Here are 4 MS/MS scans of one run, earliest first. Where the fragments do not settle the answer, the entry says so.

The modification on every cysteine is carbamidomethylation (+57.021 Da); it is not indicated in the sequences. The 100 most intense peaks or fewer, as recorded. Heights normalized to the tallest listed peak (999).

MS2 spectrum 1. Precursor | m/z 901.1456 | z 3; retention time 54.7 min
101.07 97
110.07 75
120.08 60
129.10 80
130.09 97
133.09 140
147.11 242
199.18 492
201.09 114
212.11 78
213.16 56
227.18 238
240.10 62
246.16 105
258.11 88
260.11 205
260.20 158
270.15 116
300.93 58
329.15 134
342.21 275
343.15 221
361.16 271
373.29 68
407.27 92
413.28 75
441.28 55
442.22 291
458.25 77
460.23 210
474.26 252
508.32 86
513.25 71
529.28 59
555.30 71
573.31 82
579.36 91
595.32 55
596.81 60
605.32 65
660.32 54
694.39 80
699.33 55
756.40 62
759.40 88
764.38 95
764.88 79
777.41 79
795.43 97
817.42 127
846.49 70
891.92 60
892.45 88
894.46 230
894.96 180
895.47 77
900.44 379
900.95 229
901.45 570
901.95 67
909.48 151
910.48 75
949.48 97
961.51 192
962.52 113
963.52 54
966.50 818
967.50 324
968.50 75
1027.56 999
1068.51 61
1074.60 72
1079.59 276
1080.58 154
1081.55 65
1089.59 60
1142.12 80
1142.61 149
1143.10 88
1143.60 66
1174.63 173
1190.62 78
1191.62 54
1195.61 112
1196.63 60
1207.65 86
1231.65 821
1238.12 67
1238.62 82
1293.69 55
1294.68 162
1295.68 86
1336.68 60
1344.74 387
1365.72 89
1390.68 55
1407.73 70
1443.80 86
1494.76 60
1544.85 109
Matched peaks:
147.11	y1 +K
260.20	y2 +I
407.27	y3 +F
508.32	y4 +T
579.36	y5 +A
694.39	y6 +D
795.43	y7 +T
909.48	y8 +N
966.50	y9 +G
1079.59	y10 +L
1207.65	y11 +Q
1336.68	y12 +E
1407.73	y13 +A
1238.12	y23++
227.18	b2 +LI
342.21	b3 +D
441.28	b4 +V
1195.61	b11
1294.68	b12 +V
1365.72	b13 +A
1494.76	b14 +E
129.10	y1-H2O
130.09	y1-NH3
892.45	y8-NH3
949.48	y9-NH3
1190.62	y11-NH3
595.32	y11-H2O++
199.18	a2
413.28	a4
329.15	int. AEQ
101.07	imm(Q)
110.07	imm(H)
120.08	imm(F)
910.48	y8 isotope
967.50	y9 isotope
1080.58	y10 isotope
1191.62	y11-NH3 isotope
1238.62	y23++ isotope
Peptide: LIDVTN(deam)NHSSLVAEQLGNTDATFIK (0.55) or LIDVTNN(deam)HSSLVAEQLGNTDATFIK (0.40)
Same sequence; the site is what is uncertain.
Protein: DUF1827 domain-containing protein (CKN69_08050, A0A2R7ZZC8)
Taxon: Carnobacterium divergens
Measured neutral mass: 2700.415 Da

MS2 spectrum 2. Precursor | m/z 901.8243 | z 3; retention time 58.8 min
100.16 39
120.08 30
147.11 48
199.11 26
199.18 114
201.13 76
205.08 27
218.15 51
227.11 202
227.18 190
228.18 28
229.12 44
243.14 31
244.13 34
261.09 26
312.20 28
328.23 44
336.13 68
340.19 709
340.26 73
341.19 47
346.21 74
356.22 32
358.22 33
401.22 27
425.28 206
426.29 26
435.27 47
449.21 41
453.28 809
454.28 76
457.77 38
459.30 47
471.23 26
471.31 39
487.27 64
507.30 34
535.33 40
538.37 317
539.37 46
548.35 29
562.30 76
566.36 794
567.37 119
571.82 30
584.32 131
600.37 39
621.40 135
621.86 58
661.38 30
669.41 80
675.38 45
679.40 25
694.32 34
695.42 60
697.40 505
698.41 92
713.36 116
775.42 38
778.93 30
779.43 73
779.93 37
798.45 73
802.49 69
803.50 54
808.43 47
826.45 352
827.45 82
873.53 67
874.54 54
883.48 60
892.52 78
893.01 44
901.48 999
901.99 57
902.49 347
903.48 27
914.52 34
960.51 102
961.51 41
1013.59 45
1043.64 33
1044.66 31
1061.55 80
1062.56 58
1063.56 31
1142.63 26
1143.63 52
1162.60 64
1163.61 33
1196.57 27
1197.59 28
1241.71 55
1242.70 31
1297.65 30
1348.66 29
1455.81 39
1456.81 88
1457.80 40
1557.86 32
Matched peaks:
147.11	y1 +K
218.15	y2 +A
346.21	y3 +Q
459.30	y4 +I
661.38	y6 +AM
775.42	y7 +N
960.51	y9 +GQ
1061.55	y10 +T
1162.60	y11 +T
1348.66	y13 +DA
229.12	b2 +EV
1142.63	b11
571.82	b11++
1241.71	b12 +V
201.13	a2
961.51	y9 isotope
1062.56	y10 isotope
1063.56	y10 2nd isotope
1143.63	b11 isotope
1163.61	y11 isotope
1242.70	b12 isotope
Peptide: EVPGAPHEVLLVLDATTGQNAMIQAK selected as M+1 (0.90)
Modifications: none
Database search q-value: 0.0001
Protein: Signal recognition particle receptor FtsY (ftsY, A0A4R9CH62)
Taxon: Carnobacterium divergens
Measured neutral mass: 2702.451 Da (M+1 peak)
Order not shown by the fragments: E1-V2, P3-L11, D14-A15, G18-Q19, A21-M22

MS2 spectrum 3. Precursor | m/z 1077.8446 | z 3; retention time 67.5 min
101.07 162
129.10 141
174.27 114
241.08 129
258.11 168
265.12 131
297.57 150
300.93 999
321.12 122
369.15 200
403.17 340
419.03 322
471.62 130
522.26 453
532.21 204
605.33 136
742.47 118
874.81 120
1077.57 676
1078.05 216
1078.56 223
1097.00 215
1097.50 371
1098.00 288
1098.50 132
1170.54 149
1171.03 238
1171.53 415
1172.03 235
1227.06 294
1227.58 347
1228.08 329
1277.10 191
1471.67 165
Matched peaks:
522.26	y4
1471.67	y11
1097.00	y17++
1170.54	y18++ +F
129.10	y1-H2O
403.17	b3-H2O
532.21	b4-H2O
265.12	a2
101.07	imm(Q)
1097.50	y17++ isotope
1098.00	y17++ 2nd isotope
1098.50	y17++ 3rd isotope
1171.03	y18++ isotope
1171.53	y18++ 2nd isotope
1172.03	y18++ 3rd isotope
Peptide: EYQEQVIFPEMNHIWEAFEWTPYDK selected as M+2 (0.45) or EYQEQVIFPEMN(deam)HIWEAFEWTPYDK selected as M+1 (0.15) or anything else (0.40)
A deamidated peptide is hard to tell from a heavier isotope of the unmodified one.
Measured neutral mass: 3230.512 Da (M+2 peak)

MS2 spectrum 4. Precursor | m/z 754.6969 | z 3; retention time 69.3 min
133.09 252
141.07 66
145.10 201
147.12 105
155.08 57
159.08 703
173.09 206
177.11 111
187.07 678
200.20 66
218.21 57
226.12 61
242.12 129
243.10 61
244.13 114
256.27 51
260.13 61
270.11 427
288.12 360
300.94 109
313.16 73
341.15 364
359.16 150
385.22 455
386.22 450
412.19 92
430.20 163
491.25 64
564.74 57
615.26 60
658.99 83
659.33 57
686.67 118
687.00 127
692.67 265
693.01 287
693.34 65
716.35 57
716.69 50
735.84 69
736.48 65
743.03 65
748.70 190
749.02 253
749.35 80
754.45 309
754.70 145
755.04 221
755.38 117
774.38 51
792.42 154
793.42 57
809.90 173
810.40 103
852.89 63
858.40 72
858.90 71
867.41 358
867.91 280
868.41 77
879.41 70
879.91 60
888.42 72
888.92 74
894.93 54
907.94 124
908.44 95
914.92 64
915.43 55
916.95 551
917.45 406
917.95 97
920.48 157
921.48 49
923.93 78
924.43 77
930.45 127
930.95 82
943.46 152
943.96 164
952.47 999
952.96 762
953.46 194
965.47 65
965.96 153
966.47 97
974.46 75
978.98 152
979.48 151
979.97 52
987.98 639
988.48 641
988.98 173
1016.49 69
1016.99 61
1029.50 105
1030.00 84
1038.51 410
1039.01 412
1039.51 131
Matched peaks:
147.12	y1 +K
491.25	y5
792.42	y8 +STL
920.48	y9 +Q
774.38	y14++
809.90	y15++ +A
867.41	y16++ +D
916.95	y17++ +V
952.47	y18++ +A
987.98	y19++ +A
658.99	y19+++
1038.51	y20++ +T
692.67	y20+++
716.35	y21+++ +A
187.07	b2 +DA
288.12	b3 +T
359.16	b4 +A
430.20	b5 +A
858.40	y16-H2O++
907.94	y17-H2O++
978.98	y19-H2O++
1029.50	y20-H2O++
270.11	b3-H2O
341.15	b4-H2O
412.19	b5-H2O
943.46	b10-H2O
159.08	a2
260.13	a3
748.70	p-H2O+++
754.70	p+++
145.10	int. AT-CO
155.08	int. AT-H2O
173.09	int. AT
226.12	int. ATA-H2O
244.13	int. ATA
659.33	y19+++ isotope
693.01	y20+++ isotope
693.34	y20+++ 2nd isotope
716.69	y21+++ isotope
749.02	p-H2O+++ isotope
749.35	p-H2O+++ 2nd isotope
793.42	y8 isotope
810.40	y15++ isotope
858.90	y16-H2O++ isotope
867.91	y16++ isotope
868.41	y16++ 2nd isotope
908.44	y17-H2O++ isotope
917.45	y17++ isotope
917.95	y17++ 2nd isotope
921.48	y9 isotope
952.96	y18++ isotope
953.46	y18++ 2nd isotope
979.48	y19-H2O++ isotope
988.48	y19++ isotope
988.98	y19++ 2nd isotope
1030.00	y20-H2O++ isotope
1039.01	y20++ isotope
1039.51	y20++ 2nd isotope
Peptide: DATAAVDAVFETIQSTLSAGEK, carrying a calcium ion in place of two protons (+37.947 Da) at an undetermined site (0.90)
Protein: DNA-binding protein HU (CKN69_10455, A0A2R8A0F1)
Taxon: Carnobacterium divergens
Measured neutral mass: 2261.069 Da

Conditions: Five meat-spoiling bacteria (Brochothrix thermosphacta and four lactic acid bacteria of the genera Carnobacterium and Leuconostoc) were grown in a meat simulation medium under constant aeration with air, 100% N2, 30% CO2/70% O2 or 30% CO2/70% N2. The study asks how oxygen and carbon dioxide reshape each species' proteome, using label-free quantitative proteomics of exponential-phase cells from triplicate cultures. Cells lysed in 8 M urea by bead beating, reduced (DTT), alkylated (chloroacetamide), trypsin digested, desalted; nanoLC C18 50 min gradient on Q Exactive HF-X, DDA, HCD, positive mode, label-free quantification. Sample conditions: material: bacterial cells; medium: meat simulation medium; time: exponential growth phase. Protein cleavage by trypsin. The peptide ions were fragmented by HCD; the mass spectrometer was Q Exactive HF-X.